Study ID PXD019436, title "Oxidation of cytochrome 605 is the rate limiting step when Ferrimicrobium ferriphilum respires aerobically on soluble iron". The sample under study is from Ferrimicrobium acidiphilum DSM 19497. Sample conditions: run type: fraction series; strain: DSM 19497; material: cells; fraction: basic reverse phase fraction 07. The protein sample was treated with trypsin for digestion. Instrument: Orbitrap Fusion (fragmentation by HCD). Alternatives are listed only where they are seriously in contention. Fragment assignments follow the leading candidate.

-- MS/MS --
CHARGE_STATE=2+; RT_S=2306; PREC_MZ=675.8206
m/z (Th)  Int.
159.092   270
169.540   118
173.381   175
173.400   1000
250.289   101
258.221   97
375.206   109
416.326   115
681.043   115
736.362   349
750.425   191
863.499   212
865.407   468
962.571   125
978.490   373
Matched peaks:
W immonium: 159.092
y3: 375.206
y6: 736.362
y7: 865.407
y8: 978.490
Proposed peptide: GEWLEFDVEAR [fairly high, 90%]
Chemical formula: C61H87N15O20 | Error: +1.1 ppm | Protein match: DNA-directed RNA polymerase subunit beta (rpoB, A0A0D8FWV3) | Residues: 166-176 | Order taken from the database: G1-W3, F6-V8, E9-R11